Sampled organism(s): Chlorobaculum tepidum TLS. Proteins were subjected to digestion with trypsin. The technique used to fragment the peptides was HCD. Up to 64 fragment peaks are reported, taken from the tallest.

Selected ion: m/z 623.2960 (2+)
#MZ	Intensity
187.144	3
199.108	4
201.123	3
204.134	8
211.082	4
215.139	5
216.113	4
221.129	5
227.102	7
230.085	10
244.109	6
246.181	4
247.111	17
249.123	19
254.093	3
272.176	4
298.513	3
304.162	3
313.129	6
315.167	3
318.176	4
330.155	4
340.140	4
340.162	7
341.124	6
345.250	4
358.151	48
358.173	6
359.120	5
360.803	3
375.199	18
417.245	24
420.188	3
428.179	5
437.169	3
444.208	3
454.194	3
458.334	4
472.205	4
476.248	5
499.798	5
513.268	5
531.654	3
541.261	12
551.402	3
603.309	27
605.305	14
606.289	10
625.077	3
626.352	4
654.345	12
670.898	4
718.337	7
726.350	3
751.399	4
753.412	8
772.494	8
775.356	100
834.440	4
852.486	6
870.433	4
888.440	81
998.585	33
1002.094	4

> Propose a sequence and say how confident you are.
NGWIGDADIER (almost certain)

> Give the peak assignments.
216.113 [internal GW-CO], 244.109 [internal GW], 304.162 [y2+], 330.155 [a3+], 340.140 [b3-H2O+], 341.124 [b3-NH3+], 358.151 [b3+], 359.120 [internal GDAD], 417.245 [y3+], 603.309 [y5+], 718.337 [y6+], 775.356 [y7+], 870.433 [y8-H2O+], 888.440 [y8+]
Probably mixed in: VM[Oxidation]PESNLIVVK [z=2] - 246.181 [y2+], 247.111 [b2+], 345.250 [y3+], 458.334 [y4+], 772.494 [y7+], 998.585 [y9+]